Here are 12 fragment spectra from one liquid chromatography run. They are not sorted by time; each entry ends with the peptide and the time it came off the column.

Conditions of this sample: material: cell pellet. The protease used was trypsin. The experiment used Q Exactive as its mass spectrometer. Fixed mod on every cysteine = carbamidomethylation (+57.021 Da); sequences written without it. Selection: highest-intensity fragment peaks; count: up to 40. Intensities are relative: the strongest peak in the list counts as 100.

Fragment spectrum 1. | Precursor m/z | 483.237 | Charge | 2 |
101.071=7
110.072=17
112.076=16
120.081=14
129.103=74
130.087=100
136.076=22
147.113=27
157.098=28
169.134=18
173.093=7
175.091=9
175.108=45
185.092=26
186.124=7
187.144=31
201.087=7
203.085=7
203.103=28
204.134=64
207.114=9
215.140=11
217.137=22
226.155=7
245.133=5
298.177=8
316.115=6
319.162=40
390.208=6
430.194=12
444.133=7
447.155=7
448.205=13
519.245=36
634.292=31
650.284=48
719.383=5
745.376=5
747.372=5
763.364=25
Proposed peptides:
  TTIMAEDGK 0.99
Explained peaks:
129.103 y1-18
130.087 y1-17
147.113 y1
173.093 int AE-28
175.091 int MA-28
175.108 a2
185.092 b2-18
186.124 y2-18
187.144 int TI-28
201.087 int AE
203.085 int MA
203.103 b2
204.134 y2
215.140 int TI
217.137 int IM-28
245.133 int IM
298.177 b3-18
316.115 int AED
319.162 y3
430.194 y4-18
447.155 int MAED
448.205 y4
519.245 y5
650.284 y6
763.364 y7
Elution time: 23.3 minutes

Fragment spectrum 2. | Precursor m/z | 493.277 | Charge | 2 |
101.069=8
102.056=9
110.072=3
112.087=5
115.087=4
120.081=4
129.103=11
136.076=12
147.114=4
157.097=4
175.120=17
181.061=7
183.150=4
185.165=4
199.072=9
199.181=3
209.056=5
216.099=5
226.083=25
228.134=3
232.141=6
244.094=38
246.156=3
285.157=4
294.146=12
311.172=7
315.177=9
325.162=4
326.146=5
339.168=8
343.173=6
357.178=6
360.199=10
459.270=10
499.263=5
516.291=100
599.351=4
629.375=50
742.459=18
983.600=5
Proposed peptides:
  ENLLGVQGR 0.99
Explained peaks:
102.056 a1
112.087 Imm-R-17
129.103 int GV-28
157.097 int GV
175.120 y1
216.099 a2
226.083 b2-18
228.134 int NL
232.141 y2
244.094 b2
285.157 int GVQ
339.168 b3-18
343.173 y3-17
357.178 b3
360.199 y3
459.270 y4
499.263 y5-17
516.291 y5
629.375 y6
742.459 y7
Elution time: 35.8 minutes

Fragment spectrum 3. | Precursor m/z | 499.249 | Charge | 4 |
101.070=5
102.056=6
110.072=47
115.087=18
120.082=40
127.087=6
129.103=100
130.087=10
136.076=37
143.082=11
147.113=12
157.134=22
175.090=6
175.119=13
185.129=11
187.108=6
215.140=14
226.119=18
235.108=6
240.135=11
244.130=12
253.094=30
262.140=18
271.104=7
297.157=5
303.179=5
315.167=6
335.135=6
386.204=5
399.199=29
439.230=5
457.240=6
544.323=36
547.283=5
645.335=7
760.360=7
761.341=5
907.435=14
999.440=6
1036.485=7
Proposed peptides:
  IAADKAMEKEFDFVHDK 0.99
Explained peaks:
102.056 Imm-E
110.072 Imm-H
120.082 Imm-F
129.103 y1-18
130.087 y1-17
147.113 y1
157.134 a2
185.129 b2
244.130 y2-18
262.140 y2
315.167 int ADK
386.204 int AADK
399.199 y3
645.335 y5
760.360 y6
907.435 y7
1036.485 y8
Elution time: 43.3 minutes

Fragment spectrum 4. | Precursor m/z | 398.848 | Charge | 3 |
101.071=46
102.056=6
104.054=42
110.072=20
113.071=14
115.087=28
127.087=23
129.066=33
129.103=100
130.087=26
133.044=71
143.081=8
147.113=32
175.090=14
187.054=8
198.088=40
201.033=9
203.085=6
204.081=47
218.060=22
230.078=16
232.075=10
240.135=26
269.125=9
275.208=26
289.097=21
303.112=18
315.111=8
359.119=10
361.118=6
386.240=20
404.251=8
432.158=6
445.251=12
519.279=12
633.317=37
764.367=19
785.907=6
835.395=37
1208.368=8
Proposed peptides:
  AGCAAMNDEKK 0.99
Explained peaks:
101.071 a2
102.056 Imm-E
104.054 Imm-M
129.066 b2
129.103 y1-18
130.087 y1-17
133.044 Imm-C(cam)
147.113 y1
275.208 y2
289.097 b3
303.112 int CAA
359.119 int NDE
361.118 int MND
386.240 y3-18
404.251 y3
432.158 int AMND
519.279 y4
633.317 y5
764.367 y6
835.395 y7
Elution time: 13.5 minutes

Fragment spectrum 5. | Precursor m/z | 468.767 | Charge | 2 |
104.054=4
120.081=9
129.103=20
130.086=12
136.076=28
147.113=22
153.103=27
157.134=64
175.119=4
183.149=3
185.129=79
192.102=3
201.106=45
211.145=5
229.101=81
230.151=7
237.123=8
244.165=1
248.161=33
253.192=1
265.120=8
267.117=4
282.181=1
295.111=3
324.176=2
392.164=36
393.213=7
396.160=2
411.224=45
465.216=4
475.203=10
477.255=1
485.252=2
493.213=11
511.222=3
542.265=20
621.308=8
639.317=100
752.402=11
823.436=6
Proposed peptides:
  IAIPMYTK 0.99
Explained peaks:
104.054 Imm-M
129.103 y1-18
130.086 y1-17
136.076 Imm-Y
147.113 y1
157.134 a2
183.149 int IP-28
185.129 b2
201.106 int PM-28
211.145 int IP
229.101 int PM
230.151 y2-18
237.123 int YT-28
248.161 y2
265.120 int YT
267.117 int MY-28
282.181 int AIP
295.111 int MY
392.164 int PMY
393.213 y3-18
396.160 int MYT
411.224 y3
493.213 int PMYT
542.265 y4
621.308 y5-18
639.317 y5
752.402 y6
823.436 y7
Elution time: 44.8 minutes

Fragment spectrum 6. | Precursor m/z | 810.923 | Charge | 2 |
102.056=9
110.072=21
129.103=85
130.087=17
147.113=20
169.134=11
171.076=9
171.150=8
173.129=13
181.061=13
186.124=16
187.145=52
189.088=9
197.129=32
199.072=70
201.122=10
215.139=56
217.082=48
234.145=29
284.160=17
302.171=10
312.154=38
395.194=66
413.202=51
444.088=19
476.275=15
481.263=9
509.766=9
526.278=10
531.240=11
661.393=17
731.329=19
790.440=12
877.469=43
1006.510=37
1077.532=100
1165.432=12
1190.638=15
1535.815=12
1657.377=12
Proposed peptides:
  ESLTLAESEGKELSK 0.99
Explained peaks:
102.056 a1
129.103 y1-18
130.087 y1-17
147.113 y1
186.124 int GK
187.145 int LT-28
189.088 a2
197.129 int LT-18
199.072 b2-18
215.139 int LT
217.082 b2
234.145 y2
302.171 a3
312.154 b3-18
413.202 b4-18
476.275 y4
526.278 b5-18
661.393 y6
790.440 y7
877.469 y8
1006.510 y9
1077.532 y10
1190.638 y11
Elution time: 36.2 minutes

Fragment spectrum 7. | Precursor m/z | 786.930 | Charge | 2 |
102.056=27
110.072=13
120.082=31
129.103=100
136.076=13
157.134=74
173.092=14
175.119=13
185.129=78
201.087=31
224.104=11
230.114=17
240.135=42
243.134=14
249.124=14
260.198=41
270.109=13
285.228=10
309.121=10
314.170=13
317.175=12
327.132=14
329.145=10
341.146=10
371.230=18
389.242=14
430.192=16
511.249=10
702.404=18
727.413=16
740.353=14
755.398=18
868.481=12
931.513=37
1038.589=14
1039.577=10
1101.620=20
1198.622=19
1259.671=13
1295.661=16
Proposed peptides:
  IAEGTGLTQAEIEKL 0.99
Explained peaks:
102.056 Imm-E
157.134 a2
185.129 b2
260.198 y2
314.170 b3
329.145 int QAE
371.230 y3-18
389.242 y3
430.192 int TQAE
511.249 b6-18
702.404 y6
931.513 y8
1101.620 y10
1295.661 b13-18
Elution time: 51.9 minutes

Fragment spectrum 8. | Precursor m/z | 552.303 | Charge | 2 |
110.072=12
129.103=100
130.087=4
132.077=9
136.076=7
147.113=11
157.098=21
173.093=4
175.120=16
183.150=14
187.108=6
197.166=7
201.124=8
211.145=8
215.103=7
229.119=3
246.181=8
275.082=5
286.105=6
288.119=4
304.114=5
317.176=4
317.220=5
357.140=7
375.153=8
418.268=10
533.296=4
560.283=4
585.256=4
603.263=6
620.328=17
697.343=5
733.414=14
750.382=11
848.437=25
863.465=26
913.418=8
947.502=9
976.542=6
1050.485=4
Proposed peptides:
  GVVDLSDTAVK 0.99
Explained peaks:
129.103 a2
130.087 y1-17
147.113 y1
157.098 b2
173.093 int TA
187.108 int VD-28
201.124 int LS
215.103 int VD
229.119 int DL
246.181 y2
286.105 int SDT-18
288.119 int DTA
304.114 int SDT
317.220 y3
375.153 int SDTA
418.268 y4
533.296 y5
620.328 y6
733.414 y7
848.437 y8
947.502 y9
Elution time: 39.9 minutes

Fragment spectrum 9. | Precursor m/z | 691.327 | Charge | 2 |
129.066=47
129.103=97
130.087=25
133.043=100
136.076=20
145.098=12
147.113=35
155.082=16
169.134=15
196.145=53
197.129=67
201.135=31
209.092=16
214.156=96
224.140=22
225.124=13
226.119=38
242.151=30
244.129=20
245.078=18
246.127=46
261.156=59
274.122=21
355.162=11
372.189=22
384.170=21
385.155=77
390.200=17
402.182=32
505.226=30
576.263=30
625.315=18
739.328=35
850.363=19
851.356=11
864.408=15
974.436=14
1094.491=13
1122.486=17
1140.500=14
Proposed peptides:
  QICLQYADENK 0.99
Explained peaks:
129.103 y1-18
130.087 y1-17
133.043 Imm-C(cam)
136.076 Imm-Y
147.113 y1
214.156 a2
224.140 b2-18
225.124 b2-17
242.151 b2
244.129 y2-17
245.078 int DE
246.127 int IC-28
261.156 y2
274.122 int IC
372.189 y3-18
384.170 b3-18
385.155 b3-17
390.200 y3
402.182 b3
505.226 y4
576.263 y5
625.315 b5-18
739.328 y6
850.363 y7-17
974.436 b8-18
1122.486 y9-18
1140.500 y9
Elution time: 37.1 minutes

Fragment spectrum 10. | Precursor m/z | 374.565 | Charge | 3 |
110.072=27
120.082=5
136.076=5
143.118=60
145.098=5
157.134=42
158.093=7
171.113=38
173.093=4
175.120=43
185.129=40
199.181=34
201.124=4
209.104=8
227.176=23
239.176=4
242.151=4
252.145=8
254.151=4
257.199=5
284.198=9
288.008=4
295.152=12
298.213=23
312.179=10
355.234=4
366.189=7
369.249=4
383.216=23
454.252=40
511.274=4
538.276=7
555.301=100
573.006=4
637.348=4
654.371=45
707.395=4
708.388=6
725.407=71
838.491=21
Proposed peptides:
  VALLAVTAAHR 0.99
Explained peaks:
110.072 Imm-H
143.118 a2
145.098 int TA-28
157.134 int AL-28
158.093 y1-17
171.113 b2
173.093 int TA
175.120 y1
185.129 int AL
199.181 int LL-28
201.124 int VT
209.104 int AH
227.176 int LL
284.198 b3
295.152 y2-17
298.213 int ALL
312.179 y2
366.189 y3-17
369.249 int ALLA
383.216 y3
454.252 y4
538.276 y5-17
555.301 y5
637.348 y6-17
654.371 y6
707.395 y7-18
725.407 y7
838.491 y8
Elution time: 35.9 minutes

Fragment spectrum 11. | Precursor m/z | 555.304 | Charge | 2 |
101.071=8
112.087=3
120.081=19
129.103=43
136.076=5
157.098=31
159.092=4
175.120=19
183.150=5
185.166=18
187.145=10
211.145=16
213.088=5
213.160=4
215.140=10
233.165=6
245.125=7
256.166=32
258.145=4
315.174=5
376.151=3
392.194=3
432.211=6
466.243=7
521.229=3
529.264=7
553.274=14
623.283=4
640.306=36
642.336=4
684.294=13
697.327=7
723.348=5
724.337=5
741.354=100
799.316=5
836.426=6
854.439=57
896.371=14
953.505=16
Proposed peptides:
  GVVITSSGFSR 0.99
Explained peaks:
112.087 Imm-R-17
120.081 Imm-F
129.103 a2
157.098 b2
175.120 y1
185.166 int VI-28
187.145 int IT-28
213.160 int VI
215.140 int IT
245.125 y2-17
256.166 b3
392.194 y3-17
466.243 y4
553.274 y5
623.283 y6-17
640.306 y6
723.348 y7-18
741.354 y7
836.426 y8-18
854.439 y8
953.505 y9
Probable second peptide in the scan: KSSEPIQPDYWCR, charge 3, m/z 555.93; its peaks: b4 432.211, y3 521.229, b5 529.264, y4 684.294, y5 799.316, y6 896.371
Elution time: 38.6 minutes

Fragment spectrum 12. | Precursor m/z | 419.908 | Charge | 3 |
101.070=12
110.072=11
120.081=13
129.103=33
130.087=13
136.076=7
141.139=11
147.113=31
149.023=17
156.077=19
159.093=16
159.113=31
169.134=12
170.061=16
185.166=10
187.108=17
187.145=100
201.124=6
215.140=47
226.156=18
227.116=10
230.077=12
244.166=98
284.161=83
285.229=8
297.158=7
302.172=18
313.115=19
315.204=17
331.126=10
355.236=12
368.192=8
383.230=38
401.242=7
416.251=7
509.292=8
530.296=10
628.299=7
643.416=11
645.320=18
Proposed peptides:
  TLSVIVDNTAPK 0.99
Explained peaks:
129.103 y1-18
130.087 y1-17
147.113 y1
159.113 int SV-28
187.108 int SV
187.145 a2
201.124 int LS
215.140 b2
226.156 y2-18
230.077 int DN
244.166 y2
284.161 b3-18
302.172 b3
313.115 int DNT-18
315.204 y3
331.126 int DNT
383.230 b4-18
401.242 b4
416.251 y4
530.296 y5
628.299 y6-17
645.320 y6
Elution time: 40.8 minutes